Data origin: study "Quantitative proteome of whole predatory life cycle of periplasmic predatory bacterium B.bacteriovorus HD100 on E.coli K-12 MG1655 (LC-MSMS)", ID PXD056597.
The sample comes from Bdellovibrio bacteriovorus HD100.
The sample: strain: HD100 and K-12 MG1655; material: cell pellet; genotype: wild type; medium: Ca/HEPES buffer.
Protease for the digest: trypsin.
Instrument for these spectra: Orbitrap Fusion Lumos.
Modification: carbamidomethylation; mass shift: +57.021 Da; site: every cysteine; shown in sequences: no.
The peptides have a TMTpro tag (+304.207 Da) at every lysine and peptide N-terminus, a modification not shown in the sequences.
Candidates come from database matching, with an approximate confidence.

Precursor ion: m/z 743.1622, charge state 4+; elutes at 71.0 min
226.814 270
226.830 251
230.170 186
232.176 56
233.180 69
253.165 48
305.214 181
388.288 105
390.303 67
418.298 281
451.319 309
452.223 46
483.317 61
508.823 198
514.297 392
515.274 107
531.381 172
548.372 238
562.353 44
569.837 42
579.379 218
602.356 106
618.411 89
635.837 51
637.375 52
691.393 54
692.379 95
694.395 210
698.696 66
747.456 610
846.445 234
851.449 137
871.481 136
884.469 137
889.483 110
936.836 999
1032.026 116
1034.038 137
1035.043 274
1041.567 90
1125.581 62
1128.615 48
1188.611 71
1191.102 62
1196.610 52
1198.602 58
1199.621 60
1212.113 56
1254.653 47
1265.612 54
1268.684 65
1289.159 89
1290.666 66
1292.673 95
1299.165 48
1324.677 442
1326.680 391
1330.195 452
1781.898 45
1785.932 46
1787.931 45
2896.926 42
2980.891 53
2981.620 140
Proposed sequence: IISELRGEANAQLQDRYEQK - 99%
Modifications: only the fixed ones; Error: -1.0 ppm; Explained intensity: 37%; Backbone bonds with an ion: 14 of 19; From protein: YicC family protein (Bd1567, Q6MMQ8); Organism: Bdellovibrio bacteriovorus; Precursor neutral mass: 2968.620 Da
Fragment ions: 305.214 is cleaved tag, 390.303 is a1, 418.298 is b1, 451.319 is y1, 508.823 is b6^2+, 514.297 is y5^2+, 531.381 is b2, 562.353 is y2-NH3, 579.379 is y2, 618.411 is b3, 635.837 is y7^2+, 637.375 is b9^2+, 691.393 is y3-NH3, 692.379 is y8^2+, 694.395 is b10^2+, 747.456 is b4, 851.449 is y19^3+, 871.481 is y4, 884.469 is y12^2+, 1041.567 is b16-NH3^2+, 1125.581 is y6-NH3